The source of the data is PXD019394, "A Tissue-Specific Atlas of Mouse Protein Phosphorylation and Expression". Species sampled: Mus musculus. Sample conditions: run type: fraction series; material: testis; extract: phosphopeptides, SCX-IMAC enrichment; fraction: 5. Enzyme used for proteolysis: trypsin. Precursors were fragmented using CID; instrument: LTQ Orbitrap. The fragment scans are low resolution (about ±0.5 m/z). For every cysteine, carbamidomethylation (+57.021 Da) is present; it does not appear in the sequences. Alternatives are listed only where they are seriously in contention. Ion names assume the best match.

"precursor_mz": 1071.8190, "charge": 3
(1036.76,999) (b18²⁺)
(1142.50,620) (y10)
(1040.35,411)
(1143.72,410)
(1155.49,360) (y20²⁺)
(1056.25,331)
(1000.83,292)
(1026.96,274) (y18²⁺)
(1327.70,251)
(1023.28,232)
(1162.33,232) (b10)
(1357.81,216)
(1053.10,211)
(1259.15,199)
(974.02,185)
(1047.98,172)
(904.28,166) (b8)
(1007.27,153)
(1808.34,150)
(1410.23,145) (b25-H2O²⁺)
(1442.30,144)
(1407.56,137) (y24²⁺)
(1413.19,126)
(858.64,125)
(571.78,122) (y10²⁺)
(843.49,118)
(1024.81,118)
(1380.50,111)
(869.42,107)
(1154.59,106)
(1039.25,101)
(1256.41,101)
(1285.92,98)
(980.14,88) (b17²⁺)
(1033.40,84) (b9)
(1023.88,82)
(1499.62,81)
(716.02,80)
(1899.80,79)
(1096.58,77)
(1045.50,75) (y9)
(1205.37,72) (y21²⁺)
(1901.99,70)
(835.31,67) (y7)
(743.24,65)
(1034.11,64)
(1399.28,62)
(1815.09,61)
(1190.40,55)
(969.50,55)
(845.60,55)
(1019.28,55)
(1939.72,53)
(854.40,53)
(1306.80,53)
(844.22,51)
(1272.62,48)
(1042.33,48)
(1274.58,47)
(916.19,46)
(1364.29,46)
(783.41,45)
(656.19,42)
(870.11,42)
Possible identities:
- EAEACPFVEEPDQAQEQLPPLEEEATEK	90%
Modifications: only the fixed ones | Theoretical neutral mass: 3212.4343 Da | Error: +0.3 ppm | Cleavages seen: 9 of 27 | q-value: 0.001 | From protein: HDGF like 1 (Hdgfl1, Q2VPR5) | Residues: 243-270 | Precursor neutral mass: 3212.435 Da